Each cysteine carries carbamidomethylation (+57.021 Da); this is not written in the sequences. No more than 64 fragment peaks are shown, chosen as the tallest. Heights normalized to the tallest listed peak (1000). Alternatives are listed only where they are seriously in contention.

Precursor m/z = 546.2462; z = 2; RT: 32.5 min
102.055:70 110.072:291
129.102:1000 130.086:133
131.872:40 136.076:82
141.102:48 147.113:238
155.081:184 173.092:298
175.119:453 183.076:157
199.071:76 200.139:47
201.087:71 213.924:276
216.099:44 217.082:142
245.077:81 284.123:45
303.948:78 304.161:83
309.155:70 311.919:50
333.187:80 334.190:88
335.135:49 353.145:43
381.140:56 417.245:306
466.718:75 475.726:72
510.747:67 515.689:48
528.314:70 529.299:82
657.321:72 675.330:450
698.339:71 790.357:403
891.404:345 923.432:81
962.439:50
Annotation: 175.119 -> y1, 304.161 -> y2, 417.245 -> y3, 675.330 -> y5, 790.357 -> y6, 891.404 -> y7, 962.439 -> y8, 201.087 -> b2, 657.321 -> y5-H2O, 183.076 -> b2-H2O, 284.123 -> b3-H2O, 102.055 -> a1, 173.092 -> a2, 199.071 -> internal TD-H2O, 217.082 -> internal TD, 245.077 -> internal DE
Assignment: EATDEELER
How sure: firm
Modified residues: none; Organism: Mus musculus; Measured neutral mass: 1090.478 Da; Stretches of unproven order: none

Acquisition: The sample originates from Mus musculus. Experimental condition: strain: mHippoE-2; material: hippocampal cell line lysate; extract: RNA pulldown, streptavidin-agarose, biotin elution. Peptides were produced with trypsin as the protease. Data were collected on Q Exactive HF.